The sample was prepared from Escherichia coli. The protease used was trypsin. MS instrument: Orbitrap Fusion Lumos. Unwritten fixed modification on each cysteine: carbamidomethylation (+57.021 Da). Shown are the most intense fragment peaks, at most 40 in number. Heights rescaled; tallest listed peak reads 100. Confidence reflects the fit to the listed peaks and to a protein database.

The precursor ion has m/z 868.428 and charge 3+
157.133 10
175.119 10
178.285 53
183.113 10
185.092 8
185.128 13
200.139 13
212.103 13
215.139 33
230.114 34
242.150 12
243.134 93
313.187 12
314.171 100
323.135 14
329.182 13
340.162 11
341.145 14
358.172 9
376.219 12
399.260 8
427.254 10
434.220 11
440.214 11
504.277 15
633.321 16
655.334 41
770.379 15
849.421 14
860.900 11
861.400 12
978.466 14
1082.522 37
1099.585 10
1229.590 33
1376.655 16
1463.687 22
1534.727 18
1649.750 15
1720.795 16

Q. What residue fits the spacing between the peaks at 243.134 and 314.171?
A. Delta = 71.037; match: alanine (A) (residue mass 71.037).

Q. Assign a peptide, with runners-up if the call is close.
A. LEALQTQVADASFFSQPHEQTQK
P(correct): 99%
Other contenders: none in contention

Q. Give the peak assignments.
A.
mz,ion
157.133,internal-AL-CO
185.128,internal-AL
212.103,internal-QT-H2O
215.139,a2
230.114,internal-QT
242.150,internal-LQ
243.134,b2
313.187,internal-ALQ
314.171,b3
329.182,internal-TQV
340.162,internal-QTQ-H2O
358.172,internal-QTQ
376.219,y3
399.260,a4
427.254,b4
434.220,y7++
504.277,y4
633.321,y5
770.379,y6
849.421,y7-H2O
860.900,y15++
861.400,y15++ 13C
978.466,y8-NH3
1082.522,y9
1229.590,y10
1376.655,y11
1463.687,y12
1534.727,y13
1649.750,y14
1720.795,y15

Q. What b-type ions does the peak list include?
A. b2, b3 and b4.

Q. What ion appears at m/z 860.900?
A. mz=860.900; ion=y15++; description=the last 15 residues (ADASFFSQPHEQTQK), charge 2+